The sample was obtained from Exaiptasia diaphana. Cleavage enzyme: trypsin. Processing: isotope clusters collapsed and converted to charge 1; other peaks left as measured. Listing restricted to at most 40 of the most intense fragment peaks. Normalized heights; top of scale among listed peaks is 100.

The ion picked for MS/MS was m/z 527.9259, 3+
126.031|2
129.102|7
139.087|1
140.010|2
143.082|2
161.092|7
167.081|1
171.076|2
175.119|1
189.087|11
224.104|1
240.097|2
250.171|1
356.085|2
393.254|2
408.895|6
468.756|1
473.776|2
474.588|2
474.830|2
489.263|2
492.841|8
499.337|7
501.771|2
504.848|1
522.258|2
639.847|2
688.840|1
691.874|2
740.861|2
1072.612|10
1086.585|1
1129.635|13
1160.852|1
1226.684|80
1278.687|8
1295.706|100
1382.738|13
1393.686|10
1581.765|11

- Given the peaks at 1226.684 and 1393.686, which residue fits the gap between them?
  Taking the difference yields 167.002, in agreement with serine (S) with phosphorylation, residue mass 166.998.

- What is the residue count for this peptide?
  15 residues long.

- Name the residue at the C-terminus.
  The residue is arginine (R).

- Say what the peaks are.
  175.12 (y1) | 499.34 (y4) | 250.17 (y4^2+) | 393.25 (y7^2+) | 1072.61 (y10) | 1129.64 (y11) | 1226.68 (y12) | 1393.69 (y13) | 740.86 (y14^2+) | 189.09 (b2) | 356.09 (b3) | 1295.71 (y13-98) | 688.84 (y13-17^2+) | 1382.74 (y14-98) | 691.87 (y14-98^2+) | 171.08 (b2-18) | 161.09 (a2) | 1581.77 (prec)

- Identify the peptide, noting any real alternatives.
  TSS(ph)PGSAEASKPVKR
Chance of being right: 95%
Alternatives: TS(ph)SPGSAEASKPVKR (prob. 5%)
These differ only in where the modification sits.

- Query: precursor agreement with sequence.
  The expected m/z is 527.9259, making the error -0.1 ppm.

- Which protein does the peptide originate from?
  Nuclear pore complex protein Nup153 (A0A913YFR3), residues 335 to 349.

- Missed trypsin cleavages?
  After K14; 1 in total.